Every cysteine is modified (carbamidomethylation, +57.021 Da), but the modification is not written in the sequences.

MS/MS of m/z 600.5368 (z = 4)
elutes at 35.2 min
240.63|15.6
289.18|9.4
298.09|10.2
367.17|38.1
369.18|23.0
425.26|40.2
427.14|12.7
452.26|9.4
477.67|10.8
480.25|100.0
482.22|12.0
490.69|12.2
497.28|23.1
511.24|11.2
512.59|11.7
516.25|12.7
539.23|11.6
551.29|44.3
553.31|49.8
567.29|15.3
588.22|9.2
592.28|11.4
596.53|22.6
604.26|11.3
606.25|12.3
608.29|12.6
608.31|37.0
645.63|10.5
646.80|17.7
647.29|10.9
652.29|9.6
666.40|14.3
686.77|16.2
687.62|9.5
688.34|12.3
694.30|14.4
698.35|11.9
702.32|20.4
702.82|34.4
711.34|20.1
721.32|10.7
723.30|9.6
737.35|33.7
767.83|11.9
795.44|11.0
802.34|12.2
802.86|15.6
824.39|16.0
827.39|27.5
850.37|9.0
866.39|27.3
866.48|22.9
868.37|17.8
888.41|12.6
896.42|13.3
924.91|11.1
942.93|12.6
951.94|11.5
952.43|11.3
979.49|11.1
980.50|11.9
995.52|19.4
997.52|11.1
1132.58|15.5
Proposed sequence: QQQLQEE(-18.01)LQCHEAELQHLR (0.35) / QQQLQE(-18.01)ELQCHEAELQHLR (0.35)
Peak assignments (first sequence): y3 425.26; y4 553.31; y5 666.40; y6 795.44; y7 866.48; y8 995.52; y9 1132.58; y10(2+) 646.80; b7 866.39; b8 979.49; b11(2+) 702.82; b13(2+) 802.86; y11-17(2+) 702.32; y15-17(2+) 942.93; b3-18 367.17; b4-18 480.25; b5-18 608.31; b6-18 737.35; b11-17(2+) 694.30; int CH 298.09; int LQEE(-18.01) 482.22; int LQCH 539.23; b8 iso1 980.50

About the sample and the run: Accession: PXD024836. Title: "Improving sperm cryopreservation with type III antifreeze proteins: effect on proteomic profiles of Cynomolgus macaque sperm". Sample details: organism: Macaca fascicularis; material: sperm. Cleavage enzyme: trypsin. Instrument | timsTOF Pro.